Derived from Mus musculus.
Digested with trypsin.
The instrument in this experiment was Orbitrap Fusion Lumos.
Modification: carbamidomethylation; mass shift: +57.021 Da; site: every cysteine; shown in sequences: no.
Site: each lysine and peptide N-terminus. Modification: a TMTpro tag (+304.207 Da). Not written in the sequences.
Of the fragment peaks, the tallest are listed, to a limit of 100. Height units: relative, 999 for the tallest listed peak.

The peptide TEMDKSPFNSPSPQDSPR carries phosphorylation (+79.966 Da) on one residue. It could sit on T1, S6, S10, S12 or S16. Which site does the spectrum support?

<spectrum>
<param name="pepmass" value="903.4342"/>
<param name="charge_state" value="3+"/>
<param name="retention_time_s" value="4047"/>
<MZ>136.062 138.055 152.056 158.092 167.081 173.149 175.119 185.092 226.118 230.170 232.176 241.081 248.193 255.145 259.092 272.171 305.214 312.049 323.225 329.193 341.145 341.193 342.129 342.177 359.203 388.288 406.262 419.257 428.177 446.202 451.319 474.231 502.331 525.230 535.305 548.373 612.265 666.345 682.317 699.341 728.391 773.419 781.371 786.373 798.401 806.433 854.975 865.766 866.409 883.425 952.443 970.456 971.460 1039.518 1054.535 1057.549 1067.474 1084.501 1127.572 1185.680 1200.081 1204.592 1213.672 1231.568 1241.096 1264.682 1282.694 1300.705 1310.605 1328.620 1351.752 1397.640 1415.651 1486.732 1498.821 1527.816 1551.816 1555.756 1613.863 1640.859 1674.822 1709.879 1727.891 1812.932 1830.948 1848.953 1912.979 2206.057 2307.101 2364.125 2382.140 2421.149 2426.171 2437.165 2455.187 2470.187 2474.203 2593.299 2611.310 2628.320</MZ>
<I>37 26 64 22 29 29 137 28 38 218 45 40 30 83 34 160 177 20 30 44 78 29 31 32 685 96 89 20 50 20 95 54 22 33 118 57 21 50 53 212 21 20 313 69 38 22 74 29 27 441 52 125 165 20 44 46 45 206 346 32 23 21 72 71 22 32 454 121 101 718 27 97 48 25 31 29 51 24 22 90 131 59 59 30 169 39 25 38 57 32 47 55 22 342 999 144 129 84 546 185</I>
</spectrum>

The assignment to S6 agrees with y(9) at 970.456, y(10) at 1084.501 and y(12) at 1328.620, while the assignment to S10 does not. Compatible with b(1) at 406.262, b(2) at 535.305 and b(4) at 781.371: S6. Not compatible: T1. For y(8) at 883.425, y(10) at 1084.501 and y(12) at 1328.620, S6 gives a match and placement on S12 gives none. Assigned site S6: TEMDKS(+79.97)PFNSPSPQDSPR.

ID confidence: high
Fragment annotation:
1328.620 y(12)
359.203 y(3)
1282.694 b(6)-H3PO4
883.425 y(8)
781.371 b(4)
699.341 y(6)
1084.501 y(10)
305.214 intact tag
272.171 y(2)
175.119 y(1)
970.456 y(9)
535.305 b(2)
1310.605 y(12)-H2O
1397.640 y(13)-H3PO4
1640.859 b(9)-H3PO4
406.262 b(1)
255.145 y(2)-NH3
341.145 internal PQD
1213.672 b(5)
1231.568 y(11)
786.373 y(7)
1727.891 b(10)-H3PO4
474.231 y(4)
682.317 y(6)-NH3
952.443 y(9)-H2O
666.345 b(3)
428.177 internal SPQD
1067.474 y(10)-NH3
226.118 internal PQ
525.230 internal PSPQD
342.177 y(3)-NH3
1185.680 a(5)
167.081 internal SP-H2O
341.193 y(3)-H2O
185.092 internal SP
158.092 y(1)-NH3
612.265 internal PSPQDS
446.202 internal PFNS